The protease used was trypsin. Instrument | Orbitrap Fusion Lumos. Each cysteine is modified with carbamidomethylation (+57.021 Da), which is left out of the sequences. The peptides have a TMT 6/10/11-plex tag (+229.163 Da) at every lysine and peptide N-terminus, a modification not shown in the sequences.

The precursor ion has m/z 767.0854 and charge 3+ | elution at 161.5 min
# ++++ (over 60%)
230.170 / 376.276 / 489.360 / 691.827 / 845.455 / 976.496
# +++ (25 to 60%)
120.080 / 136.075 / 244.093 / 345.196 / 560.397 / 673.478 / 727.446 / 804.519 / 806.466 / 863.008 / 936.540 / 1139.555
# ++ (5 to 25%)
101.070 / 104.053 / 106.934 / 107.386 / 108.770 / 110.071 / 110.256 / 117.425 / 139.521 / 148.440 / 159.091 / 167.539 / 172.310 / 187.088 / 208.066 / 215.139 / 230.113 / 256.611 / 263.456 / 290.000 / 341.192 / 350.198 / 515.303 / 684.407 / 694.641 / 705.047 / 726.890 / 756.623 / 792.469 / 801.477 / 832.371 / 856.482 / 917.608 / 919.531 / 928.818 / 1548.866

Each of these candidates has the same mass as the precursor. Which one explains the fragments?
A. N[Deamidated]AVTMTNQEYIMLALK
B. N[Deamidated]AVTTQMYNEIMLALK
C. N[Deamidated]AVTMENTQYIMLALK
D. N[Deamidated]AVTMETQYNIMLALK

Candidate B.

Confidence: 99%
Fragment assignments: [(101.070, "immonium Q"), (104.053, "immonium M"), (136.075, "immonium Y"), (230.113, "int. TQ"), (230.170, "cleaved tag"), (244.093, "int. NE"), (345.196, "b1"), (376.276, "y1"), (489.360, "y2"), (515.303, "b3"), (560.397, "y3"), (673.478, "y4"), (804.519, "y5"), (845.455, "b6"), (917.608, "y6"), (976.496, "b7"), (1139.555, "b8")]